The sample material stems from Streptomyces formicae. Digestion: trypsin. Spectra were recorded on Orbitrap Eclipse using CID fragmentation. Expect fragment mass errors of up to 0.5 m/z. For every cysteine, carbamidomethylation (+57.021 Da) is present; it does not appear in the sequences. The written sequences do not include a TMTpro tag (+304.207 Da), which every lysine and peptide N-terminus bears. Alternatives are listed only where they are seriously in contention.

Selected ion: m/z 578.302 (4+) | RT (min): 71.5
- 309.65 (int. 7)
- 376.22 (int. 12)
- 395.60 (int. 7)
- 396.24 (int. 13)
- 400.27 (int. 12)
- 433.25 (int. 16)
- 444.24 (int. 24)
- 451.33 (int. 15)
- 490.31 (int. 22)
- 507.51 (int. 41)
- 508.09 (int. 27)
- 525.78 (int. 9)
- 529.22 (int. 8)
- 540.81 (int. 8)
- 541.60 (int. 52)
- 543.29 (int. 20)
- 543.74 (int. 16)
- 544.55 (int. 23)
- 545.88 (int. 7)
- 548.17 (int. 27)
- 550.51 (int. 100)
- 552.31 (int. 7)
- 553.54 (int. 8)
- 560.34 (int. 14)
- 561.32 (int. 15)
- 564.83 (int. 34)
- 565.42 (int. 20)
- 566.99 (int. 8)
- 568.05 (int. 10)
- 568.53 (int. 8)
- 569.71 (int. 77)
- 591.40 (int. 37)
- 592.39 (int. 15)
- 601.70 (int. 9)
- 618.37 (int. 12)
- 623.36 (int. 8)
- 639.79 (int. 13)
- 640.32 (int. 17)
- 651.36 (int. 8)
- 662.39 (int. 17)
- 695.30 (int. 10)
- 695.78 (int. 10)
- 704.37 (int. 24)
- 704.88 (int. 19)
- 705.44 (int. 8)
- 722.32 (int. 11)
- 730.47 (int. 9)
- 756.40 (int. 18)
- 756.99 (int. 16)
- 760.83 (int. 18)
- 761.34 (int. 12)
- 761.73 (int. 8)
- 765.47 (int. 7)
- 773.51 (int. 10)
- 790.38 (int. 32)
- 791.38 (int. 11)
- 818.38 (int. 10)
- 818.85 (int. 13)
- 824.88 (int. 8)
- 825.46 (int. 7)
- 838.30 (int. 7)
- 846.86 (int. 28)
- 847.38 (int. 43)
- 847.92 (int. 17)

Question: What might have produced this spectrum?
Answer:
1. AGGQGDLENHLDHAFGIVR, almost certain

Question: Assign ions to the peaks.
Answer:
309.65  b4++
376.22  b1
433.25  b2
444.24  y4
490.31  b3
550.51  b13+++
564.83  b9-H2O++
591.40  y5
592.39  y5 M+1
618.37  b4
639.79  y11++
662.39  y6
704.37  y12++
756.40  b12++
760.83  y13++
790.38  b6
791.38  b6 M+1
818.38  y14++
824.88  b13++
847.38  y15++

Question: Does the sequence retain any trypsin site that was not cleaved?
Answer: It has none.